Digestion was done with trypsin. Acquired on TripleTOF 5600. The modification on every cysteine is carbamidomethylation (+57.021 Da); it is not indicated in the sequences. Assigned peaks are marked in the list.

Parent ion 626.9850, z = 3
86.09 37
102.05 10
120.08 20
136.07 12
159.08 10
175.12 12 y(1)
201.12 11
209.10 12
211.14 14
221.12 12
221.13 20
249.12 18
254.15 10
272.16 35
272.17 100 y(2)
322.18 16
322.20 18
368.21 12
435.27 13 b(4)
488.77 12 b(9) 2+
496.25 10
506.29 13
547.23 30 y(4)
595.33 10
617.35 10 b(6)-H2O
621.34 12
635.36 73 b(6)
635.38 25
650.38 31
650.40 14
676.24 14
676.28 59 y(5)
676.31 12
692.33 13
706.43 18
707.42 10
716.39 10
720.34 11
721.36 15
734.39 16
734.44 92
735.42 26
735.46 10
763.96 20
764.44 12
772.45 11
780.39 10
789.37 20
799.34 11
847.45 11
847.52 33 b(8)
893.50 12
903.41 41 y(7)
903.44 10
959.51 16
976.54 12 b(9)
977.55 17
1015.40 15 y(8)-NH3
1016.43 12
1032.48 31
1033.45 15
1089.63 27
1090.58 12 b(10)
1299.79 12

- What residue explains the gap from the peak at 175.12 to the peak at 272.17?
  Gap 97.05: proline (P), residue mass 97.05.

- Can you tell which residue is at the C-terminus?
  Arginine (R)

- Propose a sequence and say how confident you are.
  AHLLAEVIENLECDPR (99%)

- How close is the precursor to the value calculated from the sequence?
  By calculation the m/z is 626.9841, which means an error of +1.4 ppm.

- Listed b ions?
  b4, b6, b8, b9 and b10.

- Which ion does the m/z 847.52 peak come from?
  m/z 847.52 is due to b(8), that is, the first 8 residues (AHLLAEVI), charge 1+.